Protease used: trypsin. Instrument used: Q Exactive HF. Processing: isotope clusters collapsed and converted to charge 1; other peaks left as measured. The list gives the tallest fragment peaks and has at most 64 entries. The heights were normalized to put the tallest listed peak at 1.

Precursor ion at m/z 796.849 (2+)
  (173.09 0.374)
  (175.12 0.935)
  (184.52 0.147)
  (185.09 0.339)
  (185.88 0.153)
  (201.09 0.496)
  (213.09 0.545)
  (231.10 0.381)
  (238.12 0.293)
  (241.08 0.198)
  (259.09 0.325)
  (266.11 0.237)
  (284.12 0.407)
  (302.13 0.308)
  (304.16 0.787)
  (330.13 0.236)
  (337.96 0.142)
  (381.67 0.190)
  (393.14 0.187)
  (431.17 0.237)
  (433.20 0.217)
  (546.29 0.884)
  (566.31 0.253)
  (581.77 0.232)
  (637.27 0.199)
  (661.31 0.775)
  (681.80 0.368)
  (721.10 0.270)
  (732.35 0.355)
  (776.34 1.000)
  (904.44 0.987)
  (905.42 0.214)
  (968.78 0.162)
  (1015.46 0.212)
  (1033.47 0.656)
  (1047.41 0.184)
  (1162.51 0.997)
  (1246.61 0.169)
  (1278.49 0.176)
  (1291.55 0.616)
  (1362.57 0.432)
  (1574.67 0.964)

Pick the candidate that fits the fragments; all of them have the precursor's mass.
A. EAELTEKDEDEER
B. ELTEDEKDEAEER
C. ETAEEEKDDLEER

(C)

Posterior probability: 0.99
What each peak is:
173.09,int. TA
175.12,y1+
201.09,int. AE
213.09,b2-H2O+
231.10,b2+
241.08,int. EE-H2O
259.09,int. EE
284.12,b3-H2O+
302.13,b3+
304.16,y2+
330.13,int. AEE
431.17,b4+
433.20,y3+
546.29,y4+
581.77,y9++
637.27,y10-H2O++
661.31,y5+
681.80,y11++
776.34,y6+
904.44,y7+
1015.46,y8-H2O+
1033.47,y8+
1047.41,b9+
1162.51,y9+
1291.55,y10+